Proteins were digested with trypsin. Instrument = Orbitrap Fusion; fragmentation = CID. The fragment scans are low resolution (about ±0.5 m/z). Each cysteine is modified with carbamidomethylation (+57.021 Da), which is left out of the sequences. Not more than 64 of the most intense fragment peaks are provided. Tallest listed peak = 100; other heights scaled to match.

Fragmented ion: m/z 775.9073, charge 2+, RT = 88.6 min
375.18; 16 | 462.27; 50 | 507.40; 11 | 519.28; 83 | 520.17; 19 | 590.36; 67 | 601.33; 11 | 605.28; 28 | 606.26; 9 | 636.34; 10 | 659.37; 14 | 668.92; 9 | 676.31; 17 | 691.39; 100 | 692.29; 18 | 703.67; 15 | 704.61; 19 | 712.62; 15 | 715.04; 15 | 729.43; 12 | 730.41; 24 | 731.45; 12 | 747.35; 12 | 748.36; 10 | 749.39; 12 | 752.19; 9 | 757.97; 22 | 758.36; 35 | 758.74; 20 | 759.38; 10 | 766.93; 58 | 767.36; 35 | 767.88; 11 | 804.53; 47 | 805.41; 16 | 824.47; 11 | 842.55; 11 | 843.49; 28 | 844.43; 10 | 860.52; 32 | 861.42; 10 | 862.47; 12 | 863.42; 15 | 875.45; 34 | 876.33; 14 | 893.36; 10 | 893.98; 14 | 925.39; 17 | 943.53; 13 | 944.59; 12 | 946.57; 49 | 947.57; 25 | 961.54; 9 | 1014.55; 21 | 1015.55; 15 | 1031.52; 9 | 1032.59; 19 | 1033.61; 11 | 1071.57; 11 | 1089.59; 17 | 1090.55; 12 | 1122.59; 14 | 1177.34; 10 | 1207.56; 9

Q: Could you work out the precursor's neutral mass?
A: 1549.800 Da [(m/z − 1.00728) × 2].

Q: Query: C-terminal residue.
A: Arginine (R).

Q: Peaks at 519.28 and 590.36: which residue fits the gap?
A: The gap equals 71.08 and corresponds to alanine (A), which has a residue mass of 71.04.

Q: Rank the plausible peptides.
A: TLENFAALTAGSTVR
P(correct): 99%
Not ruled out: none close

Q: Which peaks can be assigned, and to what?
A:
375.18 y_3 +TVR
462.27 y_4 +S
519.28 y_5 +G
590.36 y_6 +A
691.39 y_7 +T
804.53 y_8 +L
875.45 y_9 +A
946.57 y_10 +A
1207.56 y_12 +NF
668.92 y_13++ +E
605.28 b_5
676.31 b_6 +A
747.35 b_7 +A
860.52 b_8 +L
961.54 b_9 +T
1032.59 b_10 +A
1089.59 b_11 +G
659.37 b_6-NH3
729.43 b_7-H2O
730.41 b_7-NH3
842.55 b_8-H2O
843.49 b_8-NH3
943.53 b_9-H2O
1014.55 b_10-H2O
1071.57 b_11-H2O
766.93 precursor-H2O++
520.17 y_5 13C
606.26 b_5 13C
692.29 y_7 13C
731.45 b_7-NH3 13C
805.41 y_8 13C
844.43 b_8-NH3 13C
861.42 b_8 13C
876.33 y_9 13C
947.57 y_10 13C
1033.61 b_10 13C
1090.55 b_11 13C